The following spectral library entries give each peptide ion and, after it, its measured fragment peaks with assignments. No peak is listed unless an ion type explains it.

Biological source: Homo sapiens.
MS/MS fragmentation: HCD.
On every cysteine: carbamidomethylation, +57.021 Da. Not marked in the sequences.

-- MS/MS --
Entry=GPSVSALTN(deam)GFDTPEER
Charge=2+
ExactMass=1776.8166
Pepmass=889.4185
|mass|I(rel)|Ion|
|-----|-----|-----|
|175.1195|7|y1|
|313.1888|10|a4|
|323.1734|14|b4-H2O|
|341.1834|16|b4|
|410.2060|12|b5-H2O|
|481.2413|11|b6-H2O|
|499.2533|32|b6|
|530.2574|55|y4|
|594.3302|30|b7-H2O|
|612.3392|14|b7|
|631.3083|34|y5|
|695.3745|15|b8-H2O|
|713.3921|28|b8|
|746.3463|11|y6|
|828.4122|16|b9|
|880.4102|62|precursor-H2O++|
|880.9130|73|precursor-NH3++|
|950.4185|62|y8|
|1065.4561|80|y9|
|1166.4990|100|y10|
|1248.5588|14|b13|
|1279.5719|57|y11|
|1350.6195|35|y12|
|1437.6376|47|y13|
Match confidence: 99%

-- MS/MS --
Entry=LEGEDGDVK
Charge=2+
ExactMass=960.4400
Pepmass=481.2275
|mass|I(rel)|Ion|
|-----|-----|-----|
|102.0554|16|Imm-E|
|129.1025|19|y1-H2O|
|130.0863|10|y1-NH3|
|147.1128|26|y1|
|159.0763|4|int EG-CO|
|169.0606|3|int EG-H2O|
|187.0714|9|int EG|
|215.1391|95|a2|
|228.1706|5|y2-H2O|
|243.1340|29|b2|
|246.1812|51|y2|
|288.0826|13|int DGD|
|300.1553|4|b3|
|302.0989|5|int GED|
|361.2074|4|y3|
|387.1510|2|int DGDV|
|417.1246|3|int EDGD|
|418.2295|25|y4|
|533.2563|19|y5|
|644.2885|3|y6-H2O|
|662.2987|10|y6|
|701.3098|5|y7-H2O|
|719.3205|100|y7|
|830.3523|16|y8-H2O|
|848.3629|40|y8|
Match confidence: 99%

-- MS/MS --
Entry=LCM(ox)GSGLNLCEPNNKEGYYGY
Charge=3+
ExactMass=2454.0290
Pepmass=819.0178
|mass|I(rel)|Ion|
|-----|-----|-----|
|133.0427|12|Imm-C(cam)|
|136.0754|100|Imm-Y|
|182.0808|43|y1|
|202.0817|8|int GSG|
|212.1026|5|int PN|
|221.0916|12|y2-H2O|
|228.1335|5|int LN|
|239.1021|38|y2|
|262.0853|4|int CE-CO|
|274.1217|9|b2|
|290.0795|9|int CE|
|326.1445|3|int PNN|
|402.1637|9|y3|
|454.2414|4|int PNNK|
|558.2321|4|b6-CH4SO|
|583.2822|4|int PNNKE|
|602.7651|6|y10++|
|622.2275|7|b6|
|640.3054|4|int PNNKEG|
|707.3174|3|a7|
|735.3116|5|b7|
|831.3528|4|b8-H2O|
|832.3340|5|b8-NH3|
|849.3628|16|b8|
|879.3892|3|y7|
|962.4415|7|b9|
|1187.4978|4|y10-NH3|
|1204.5238|14|y10|
Match confidence: 99%

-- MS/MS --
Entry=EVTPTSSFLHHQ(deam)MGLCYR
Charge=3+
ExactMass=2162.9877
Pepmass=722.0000
|mass|I(rel)|Ion|
|-----|-----|-----|
|110.0718|27|Imm-H|
|120.0815|9|Imm-F|
|136.0760|9|Imm-Y|
|175.1197|28|y1|
|201.1240|100|a2|
|211.1085|27|b2-H2O|
|229.1193|27|b2|
|312.1559|45|b3-H2O|
|601.7649|31|y9++|
|775.3619|10|y12++|
|809.8653|8|y13-H2O++|
|818.8726|34|y13++|
|869.4030|25|y14++|
|869.8983|29|y14++ isotope|
|917.9280|56|y15++|
|928.4070|22|y7|
|968.4576|12|y16++|
|1065.4600|38|y8|
|1202.5157|11|y9|
Match confidence: 90%

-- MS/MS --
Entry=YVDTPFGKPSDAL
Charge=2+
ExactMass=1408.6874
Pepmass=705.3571
|mass|I(rel)|Ion|
|-----|-----|-----|
|120.0819|6|Imm-F|
|132.1031|3|y1|
|136.0769|92|Imm-Y|
|167.0832|2|int PS-H2O|
|185.0938|3|int PS|
|186.1255|12|int GK|
|189.0884|3|int DT-CO|
|203.1408|4|y2|
|215.1042|2|int VD|
|217.0838|21|int DT|
|235.1460|100|a2|
|245.1305|9|b2-H2O|
|263.1410|25|b2|
|282.1100|2|int PSD-H2O|
|300.1210|8|int PSD|
|302.1525|8|int PFG|
|316.1529|4|int VDT|
|333.1947|3|int FGK|
|371.1587|10|int PSDA|
|378.1694|13|b3|
|430.2484|20|int PFGK|
|461.2063|3|b4-H2O|
|466.2511|4|y9++|
|479.2174|6|b4|
|484.2474|2|y5-H2O|
|502.2554|20|y5|
|630.3534|3|y6|
|687.3798|11|y7|
|834.4421|5|y8|
|913.4875|3|y9-H2O|
|931.4944|25|y9|
|1032.5454|4|y10|
|1147.5800|5|y11|
Match confidence: 99%